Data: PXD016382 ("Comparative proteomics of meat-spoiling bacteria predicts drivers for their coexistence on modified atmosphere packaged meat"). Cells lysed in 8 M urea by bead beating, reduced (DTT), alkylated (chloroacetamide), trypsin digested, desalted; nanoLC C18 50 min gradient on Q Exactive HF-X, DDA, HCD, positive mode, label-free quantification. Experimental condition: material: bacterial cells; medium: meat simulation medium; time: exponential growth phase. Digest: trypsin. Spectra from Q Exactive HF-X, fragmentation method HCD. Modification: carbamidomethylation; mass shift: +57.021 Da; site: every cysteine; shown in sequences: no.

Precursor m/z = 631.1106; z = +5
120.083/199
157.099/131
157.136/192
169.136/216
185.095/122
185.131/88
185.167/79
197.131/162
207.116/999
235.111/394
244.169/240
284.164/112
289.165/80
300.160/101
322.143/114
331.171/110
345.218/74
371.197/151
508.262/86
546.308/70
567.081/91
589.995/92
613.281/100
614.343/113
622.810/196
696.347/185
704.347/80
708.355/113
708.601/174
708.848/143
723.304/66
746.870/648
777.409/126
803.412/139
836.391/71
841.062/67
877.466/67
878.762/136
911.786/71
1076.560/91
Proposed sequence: SFSPVITM[Oxidation]HTEGNEITFTRPNDDKENR
Posterior probability: 0.90
Chemical formula: C133H207N39O48S | Calculated mass: 3150.4676 Da | Precursor mass error: +15.5 ppm
Identified fragments: 120.083 is immonium F | 157.099 is internal SP-CO | 169.136 is internal PV-CO | 185.095 is internal SP | 197.131 is internal PV | 207.116 is a2 | 235.111 is b2 | 284.164 is internal SPV | 289.165 is y2 | 322.143 is b3 | 331.171 is y5++ | 546.308 is y4 | 622.810 is y10++ | 696.347 is y11++ | 746.870 is y12++ | 803.412 is y13++ | 841.062 is y21+++ | 878.762 is y22+++ | 911.786 is y23+++